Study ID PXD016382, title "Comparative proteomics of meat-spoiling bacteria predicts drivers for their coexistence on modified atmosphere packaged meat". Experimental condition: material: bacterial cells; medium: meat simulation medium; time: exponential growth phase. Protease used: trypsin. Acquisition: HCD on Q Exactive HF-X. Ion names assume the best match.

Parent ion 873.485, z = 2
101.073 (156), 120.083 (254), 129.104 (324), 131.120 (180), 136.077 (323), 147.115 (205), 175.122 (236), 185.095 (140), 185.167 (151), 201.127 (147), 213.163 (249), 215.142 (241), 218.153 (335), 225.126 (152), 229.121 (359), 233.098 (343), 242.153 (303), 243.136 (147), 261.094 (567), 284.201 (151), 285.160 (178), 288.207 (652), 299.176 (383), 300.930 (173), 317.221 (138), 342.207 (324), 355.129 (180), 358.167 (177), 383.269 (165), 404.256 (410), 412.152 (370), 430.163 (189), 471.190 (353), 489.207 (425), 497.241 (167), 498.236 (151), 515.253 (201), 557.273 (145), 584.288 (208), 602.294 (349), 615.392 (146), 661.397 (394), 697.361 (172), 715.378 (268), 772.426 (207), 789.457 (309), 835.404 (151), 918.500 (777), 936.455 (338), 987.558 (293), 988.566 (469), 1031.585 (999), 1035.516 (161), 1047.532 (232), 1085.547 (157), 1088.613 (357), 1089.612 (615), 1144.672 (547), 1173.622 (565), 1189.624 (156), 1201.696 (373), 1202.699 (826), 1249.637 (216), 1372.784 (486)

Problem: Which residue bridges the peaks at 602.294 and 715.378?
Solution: Here the gap is 113.084, a match for leucine or isoleucine (L/I) with its residue mass of 113.084.

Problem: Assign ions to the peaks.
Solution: imm. Q at 101.073, y1-H2O at 129.104, y1 at 147.115, y2-NH3 at 201.127, y2 at 218.153, a2 at 233.098, b2 at 261.094, y3 at 317.221, int. IDL at 342.207, y4 at 404.256, b4 at 489.207, b5 at 602.294, y7 at 661.397, b6-H2O at 697.361, b6 at 715.378, y8-NH3 at 772.426, y8 at 789.457, y9 at 918.500, y10 at 1031.585, y11 at 1144.672, y13 at 1372.784

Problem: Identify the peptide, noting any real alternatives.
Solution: EMIDLLLEQGSISVAK
Probability: 99%
Close rivals: none in contention

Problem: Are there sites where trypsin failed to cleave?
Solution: No site was missed.